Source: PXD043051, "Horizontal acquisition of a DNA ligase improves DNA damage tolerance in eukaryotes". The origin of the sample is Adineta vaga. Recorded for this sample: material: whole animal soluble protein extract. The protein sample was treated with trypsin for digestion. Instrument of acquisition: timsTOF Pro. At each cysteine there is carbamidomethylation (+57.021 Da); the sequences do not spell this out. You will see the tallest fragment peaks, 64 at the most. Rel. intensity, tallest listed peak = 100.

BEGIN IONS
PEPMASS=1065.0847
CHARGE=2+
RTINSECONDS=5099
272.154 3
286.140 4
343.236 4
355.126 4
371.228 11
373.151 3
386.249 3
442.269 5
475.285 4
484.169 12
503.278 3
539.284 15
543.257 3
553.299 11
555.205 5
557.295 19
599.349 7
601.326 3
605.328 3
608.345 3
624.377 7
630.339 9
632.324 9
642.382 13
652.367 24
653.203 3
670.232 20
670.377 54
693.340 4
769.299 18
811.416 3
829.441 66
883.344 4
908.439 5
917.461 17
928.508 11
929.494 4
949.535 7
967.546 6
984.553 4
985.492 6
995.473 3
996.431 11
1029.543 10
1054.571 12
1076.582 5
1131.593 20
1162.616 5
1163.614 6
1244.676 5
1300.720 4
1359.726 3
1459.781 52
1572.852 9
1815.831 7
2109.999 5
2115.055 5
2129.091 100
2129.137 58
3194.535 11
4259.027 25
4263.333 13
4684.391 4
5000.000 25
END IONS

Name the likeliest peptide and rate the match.
GTIVADLPSLSFVPQENITK
Posterior probability: 99%

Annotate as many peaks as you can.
[(829.441, "y7"), (2129.137, "precursor"), (670.377, "b7"), (1459.781, "y13"), (652.367, "b7-H2O"), (557.295, "b6"), (539.284, "b6-H2O"), (642.382, "a7"), (1054.571, "b11"), (371.228, "b4"), (928.508, "y8"), (1572.852, "y14"), (949.535, "b10-H2O"), (967.546, "b10"), (1163.614, "y10 isotope"), (1162.616, "y10"), (442.269, "b5"), (475.285, "y4"), (929.494, "y17^2+"), (1300.720, "b13"), (286.140, "internal VAD"), (343.236, "y3-H2O"), (811.416, "y7-H2O")]

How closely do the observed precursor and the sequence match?
Error +6.2 ppm vs. calculated m/z 1065.0781.